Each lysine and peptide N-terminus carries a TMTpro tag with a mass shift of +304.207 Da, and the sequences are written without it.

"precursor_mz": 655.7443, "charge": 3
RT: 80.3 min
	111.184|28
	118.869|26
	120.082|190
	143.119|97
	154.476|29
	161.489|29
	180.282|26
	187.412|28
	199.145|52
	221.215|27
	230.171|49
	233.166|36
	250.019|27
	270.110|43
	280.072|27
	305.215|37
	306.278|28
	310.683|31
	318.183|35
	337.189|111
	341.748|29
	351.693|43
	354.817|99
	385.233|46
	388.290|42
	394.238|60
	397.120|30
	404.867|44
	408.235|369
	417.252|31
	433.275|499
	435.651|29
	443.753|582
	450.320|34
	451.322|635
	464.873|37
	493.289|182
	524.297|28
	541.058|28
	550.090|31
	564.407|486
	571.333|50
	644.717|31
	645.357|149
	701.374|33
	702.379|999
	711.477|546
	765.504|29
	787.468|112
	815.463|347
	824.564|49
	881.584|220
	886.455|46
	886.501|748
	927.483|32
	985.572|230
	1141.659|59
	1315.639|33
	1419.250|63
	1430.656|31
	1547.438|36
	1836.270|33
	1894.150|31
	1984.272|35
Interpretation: QPDGIAVVGIFLK
ID confidence: 99%
Modifications: only the fixed ones
Calculated monoisotopic mass: 1964.1956 Da
Intensity explained: 66%
Bond coverage: 11 of 12
Order not shown by the fragments: P2-D3
Peak labels:
| m/z | ion |
|---|---|
| 120.082 | imm. F |
| 199.145 | internal-VV |
| 270.110 | internal-PDG |
| 305.215 | whole tag |
| 318.183 | internal-GIF |
| 417.252 | internal-VGIF |
| 433.275 | b1 |
| 451.322 | y1 |
| 564.407 | y2 |
| 645.357 | b3 |
| 702.379 | b4 |
| 711.477 | y3 |
| 787.468 | a5 |
| 815.463 | b5 |
| 824.564 | y4 |
| 881.584 | y5 |
| 886.501 | b6 |
| 985.572 | b7 |
| 1141.659 | b9 |

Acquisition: The sample was sourced from Mus musculus. The study examines how protein solubility (the insoluble proteome) changes in mouse white adipose tissue with aging. Soluble and insoluble tissue fractions were labeled with 18-plex TMT, pooled into one mix, and analyzed as a series of basic pH reverse phase fractions. The peptides result from digestion with trypsin. Fragment spectra were generated by HCD and measured on Q Exactive HF.